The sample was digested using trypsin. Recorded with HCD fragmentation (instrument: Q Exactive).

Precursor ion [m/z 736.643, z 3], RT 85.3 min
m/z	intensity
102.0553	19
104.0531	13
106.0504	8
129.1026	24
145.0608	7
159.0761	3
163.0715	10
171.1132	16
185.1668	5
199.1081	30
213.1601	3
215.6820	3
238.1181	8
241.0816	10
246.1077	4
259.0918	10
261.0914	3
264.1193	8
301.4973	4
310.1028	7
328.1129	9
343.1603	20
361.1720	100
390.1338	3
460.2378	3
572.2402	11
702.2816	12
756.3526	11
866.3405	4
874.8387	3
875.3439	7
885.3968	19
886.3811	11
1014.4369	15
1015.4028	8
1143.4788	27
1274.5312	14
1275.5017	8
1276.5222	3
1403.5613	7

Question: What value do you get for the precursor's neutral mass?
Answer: The m/z less the proton mass (1.00728), all multiplied by 3, is 2206.907 Da.

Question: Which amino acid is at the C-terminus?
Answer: Serine, written S.

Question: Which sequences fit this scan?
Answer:
1) KPGSAEDAEEEMEEDTVPTGS, almost certain

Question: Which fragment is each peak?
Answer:
106.0504  y1
163.0715  y2
264.1193  y3
361.1720  y4
460.2378  y5
343.1603  b7++
756.3526  b8
885.3968  b9
1014.4369  b10
1143.4788  b11
572.2402  b11++
1274.5312  b12
1403.5613  b13
702.2816  b13++
874.8387  b16++
145.0608  y2-H2O
246.1077  y3-H2O
866.3405  b16-NH3++
159.0761  int(SA)
171.1132  int(PT-CO)
199.1081  int(PT)
241.0816  int(EE-H2O)
259.0918  int(EE)
261.0914  int(EM)
390.1338  int(EEM)
102.0553  E immonium
104.0531  M immonium

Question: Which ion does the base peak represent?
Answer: The ion y4 gives the peak at m/z 361.1720; it corresponds to the last 4 residues (PTGS), charge 1+.

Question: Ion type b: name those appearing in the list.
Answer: b7, b8, b9, b10, b11, b12, b13 and b16.